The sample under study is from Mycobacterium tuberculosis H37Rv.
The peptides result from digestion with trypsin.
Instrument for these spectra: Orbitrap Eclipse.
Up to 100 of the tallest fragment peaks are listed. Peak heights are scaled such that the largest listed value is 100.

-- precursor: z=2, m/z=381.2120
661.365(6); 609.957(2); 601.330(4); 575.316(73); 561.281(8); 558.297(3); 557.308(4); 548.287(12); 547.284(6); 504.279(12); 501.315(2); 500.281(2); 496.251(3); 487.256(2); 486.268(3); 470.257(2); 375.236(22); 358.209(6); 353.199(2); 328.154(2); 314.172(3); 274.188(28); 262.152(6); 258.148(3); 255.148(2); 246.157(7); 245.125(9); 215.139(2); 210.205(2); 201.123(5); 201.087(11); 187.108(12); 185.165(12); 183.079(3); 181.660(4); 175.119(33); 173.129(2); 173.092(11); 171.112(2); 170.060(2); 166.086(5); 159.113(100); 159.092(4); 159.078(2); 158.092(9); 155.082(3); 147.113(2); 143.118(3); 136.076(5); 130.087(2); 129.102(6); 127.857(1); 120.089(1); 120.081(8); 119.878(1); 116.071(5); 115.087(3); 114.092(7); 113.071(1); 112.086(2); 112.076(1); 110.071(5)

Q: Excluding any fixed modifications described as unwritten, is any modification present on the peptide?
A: No modifications to list.

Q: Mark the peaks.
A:
| m/z | ion |
|---|---|
| 112.086 | imm R-NH3 |
| 143.118 | VA-CO internal |
| 158.092 | y1-NH3 |
| 159.113 | a2 |
| 171.112 | VA internal |
| 173.092 | AE-CO internal |
| 173.129 | LS-CO internal |
| 175.119 | y1 |
| 187.108 | b2 |
| 201.087 | AE internal |
| 201.123 | LS internal |
| 245.125 | y2-NH3 |
| 258.148 | b3 |
| 262.152 | y2 |
| 314.172 | AEL internal |
| 358.209 | y3-NH3 |
| 375.236 | y3 |
| 486.268 | y4-H2O |
| 487.256 | y4-NH3 |
| 504.279 | y4 |
| 557.308 | y5-H2O |
| 575.316 | y5 |

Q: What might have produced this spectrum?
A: SVAELSR
Certainty: almost certain

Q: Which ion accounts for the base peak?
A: Assignment for m/z 159.113: a2, i.e. the first 2 residues (SV), charge 1+, minus CO.

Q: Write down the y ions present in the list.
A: y1, y2, y3, y4 and y5.